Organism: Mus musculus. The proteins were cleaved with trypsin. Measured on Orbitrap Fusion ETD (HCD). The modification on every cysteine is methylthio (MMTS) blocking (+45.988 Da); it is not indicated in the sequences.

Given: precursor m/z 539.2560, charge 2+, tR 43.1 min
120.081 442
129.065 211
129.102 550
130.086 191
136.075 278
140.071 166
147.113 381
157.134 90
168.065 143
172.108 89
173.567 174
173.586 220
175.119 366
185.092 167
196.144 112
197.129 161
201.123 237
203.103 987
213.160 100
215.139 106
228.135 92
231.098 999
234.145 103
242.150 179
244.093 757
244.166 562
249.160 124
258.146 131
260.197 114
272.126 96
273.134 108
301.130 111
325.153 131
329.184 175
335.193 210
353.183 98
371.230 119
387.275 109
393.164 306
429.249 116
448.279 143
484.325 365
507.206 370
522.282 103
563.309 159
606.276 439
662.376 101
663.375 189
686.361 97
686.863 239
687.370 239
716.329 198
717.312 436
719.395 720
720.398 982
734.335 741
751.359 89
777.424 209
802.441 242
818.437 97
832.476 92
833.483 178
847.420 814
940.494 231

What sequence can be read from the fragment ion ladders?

The precursor sits at m/z 539.2560 with charge 2+, so the neutral mass is 1076.497 Da.

y-ion ladder, read starting at the C-terminus, from H2O plus a proton (19.018):
y1 147.113: +128.095 = K
y2 244.166: +97.053 = P
y3 393.164: +148.998 = C(+45.99)
y4 507.206: +114.042 = N
y5 606.276: +99.070 = V
y6 734.335: +128.059 = Q
y7 847.420: +113.085 = L/I
MH+ - last y ion: 230.08 = maybe E + T; order not shown

The steps fix {230.08}LQVNCPK, where a mass stands for residues that they leave open. Any L could be I.

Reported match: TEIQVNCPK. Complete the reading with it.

The gap of 230.08 is TE, calculated 230.090.
The peptide's calculated mass is 1076.499 Da.

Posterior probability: 0.99
Ion assignments: 129.102 y1-H2O | 130.086 y1-NH3 | 147.113 y1 | 203.103 a2 | 231.098 b2 | 244.166 y2 | 393.164 y3 | 507.206 y4 | 606.276 y5 | 717.312 y6-NH3 | 734.335 y6 | 847.420 y7
Further peaks fit a co-eluting peptide: AGDLGVDLTSK (2+, m/z 538.28): 129.065 b2 | 234.145 y2 | 244.093 b3 | 335.193 y3 | 448.279 y4 | 563.309 y5 | 662.376 y6 | 719.395 y7 | 832.476 y8